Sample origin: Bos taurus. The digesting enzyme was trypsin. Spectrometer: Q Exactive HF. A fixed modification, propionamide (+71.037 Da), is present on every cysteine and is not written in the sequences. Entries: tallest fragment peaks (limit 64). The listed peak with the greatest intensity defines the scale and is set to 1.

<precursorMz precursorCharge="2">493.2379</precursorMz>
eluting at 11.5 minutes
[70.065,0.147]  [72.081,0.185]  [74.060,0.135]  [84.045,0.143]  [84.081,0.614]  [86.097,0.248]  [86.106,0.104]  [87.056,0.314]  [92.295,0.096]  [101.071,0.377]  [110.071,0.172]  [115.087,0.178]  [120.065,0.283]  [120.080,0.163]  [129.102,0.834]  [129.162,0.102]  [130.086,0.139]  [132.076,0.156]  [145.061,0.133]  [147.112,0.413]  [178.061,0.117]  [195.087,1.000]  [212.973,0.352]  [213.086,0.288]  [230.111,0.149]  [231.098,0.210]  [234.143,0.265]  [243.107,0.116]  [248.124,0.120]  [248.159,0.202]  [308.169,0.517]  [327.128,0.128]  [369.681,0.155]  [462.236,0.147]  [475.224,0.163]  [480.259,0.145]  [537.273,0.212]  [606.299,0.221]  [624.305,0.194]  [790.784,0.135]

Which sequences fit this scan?
- GHITAGSNQT	99%

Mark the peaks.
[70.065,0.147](?)  [72.081,0.185](?)  [74.060,0.135](imm. T)  [84.045,0.143](imm. Q-NH3)  [84.081,0.614](?)  [86.097,0.248](imm. L/I)  [86.106,0.104](?)  [87.056,0.314](imm. N)  [92.295,0.096](?)  [101.071,0.377](imm. Q)  [110.071,0.172](imm. H)  [115.087,0.178](?)  [120.065,0.283](y1)  [120.080,0.163](?)  [129.102,0.834](?)  [129.162,0.102](?)  [130.086,0.139](?)  [132.076,0.156](?)  [145.061,0.133](?)  [147.112,0.413](?)  [178.061,0.117](?)  [195.087,1.000](b2)  [212.973,0.352](?)  [213.086,0.288](?)  [230.111,0.149](y2-H2O)  [231.098,0.210](y2-NH3)  [234.143,0.265](?)  [243.107,0.116](?)  [248.124,0.120](y2)  [248.159,0.202](?)  [308.169,0.517](b3)  [327.128,0.128](?)  [369.681,0.155](b8²⁺)  [462.236,0.147](?)  [475.224,0.163](?)  [480.259,0.145](b5)  [537.273,0.212](b6)  [606.299,0.221](b7-H2O)  [624.305,0.194](b7)  [790.784,0.135](?)

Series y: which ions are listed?
y1 and y2.